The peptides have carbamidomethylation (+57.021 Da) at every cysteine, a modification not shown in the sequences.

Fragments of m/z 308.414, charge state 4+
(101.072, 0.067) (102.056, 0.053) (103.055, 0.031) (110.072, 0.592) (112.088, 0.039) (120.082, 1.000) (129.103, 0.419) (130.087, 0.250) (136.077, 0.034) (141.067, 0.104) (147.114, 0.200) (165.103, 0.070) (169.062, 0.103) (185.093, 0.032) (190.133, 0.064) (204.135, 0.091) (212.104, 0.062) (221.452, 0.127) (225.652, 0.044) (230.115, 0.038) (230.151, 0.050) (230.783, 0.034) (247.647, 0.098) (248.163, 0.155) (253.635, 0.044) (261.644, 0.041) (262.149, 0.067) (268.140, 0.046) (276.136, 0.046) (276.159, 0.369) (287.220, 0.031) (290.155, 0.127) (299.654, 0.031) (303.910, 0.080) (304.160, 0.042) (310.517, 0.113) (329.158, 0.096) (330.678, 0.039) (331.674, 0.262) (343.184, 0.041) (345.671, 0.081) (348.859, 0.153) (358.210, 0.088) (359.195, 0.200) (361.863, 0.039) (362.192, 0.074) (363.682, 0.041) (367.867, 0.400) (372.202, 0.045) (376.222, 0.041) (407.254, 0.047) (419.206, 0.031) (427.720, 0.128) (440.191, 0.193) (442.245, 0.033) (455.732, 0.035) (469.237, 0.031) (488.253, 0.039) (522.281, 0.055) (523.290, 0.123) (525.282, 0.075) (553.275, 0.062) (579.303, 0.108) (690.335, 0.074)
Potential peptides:
#1 EGN(deam)RIHFQTK - 99%
Molecular formula: C53H83N17O17 | Theoretical neutral mass: 1229.6153 Da | Backbone bonds with an ion: 8 of 9 | Protein's organism: Homo sapiens
Fragment assignments: [(101.072, "immonium Q"), (102.056, "a1"), (110.072, "immonium H"), (112.088, "immonium R-NH3"), (120.082, "immonium F"), (129.103, "y1-H2O"), (130.087, "y1-NH3"), (147.114, "y1"), (169.062, "b2-H2O"), (212.104, "int QT-H2O"), (230.115, "int QT"), (230.151, "y2-H2O"), (248.163, "y2"), (253.635, "y4-NH3(2+)"), (262.149, "y4(2+)"), (276.136, "int FQ"), (303.910, "parent-H2O(4+)"), (304.160, "parent-H2O(4+) iso1"), (310.517, "y7(3+)"), (329.158, "int GN(deam)R"), (330.678, "y5(2+)"), (345.671, "b6-H2O(2+)"), (348.859, "y8(3+)"), (358.210, "y3-H2O"), (359.195, "y3-NH3"), (367.867, "y9(3+)"), (376.222, "y3"), (407.254, "int RIH"), (419.206, "b7-H2O(2+)"), (440.191, "b4-H2O"), (442.245, "int GN(deam)RI"), (522.281, "int N(deam)RIH"), (523.290, "y4"), (553.275, "b5-H2O"), (690.335, "b6-H2O")]

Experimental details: Derived from Homo sapiens. The sample: method: Q Exactive, LC-MS/MS. Digestion enzyme: trypsin. Fragmentation type: HCD.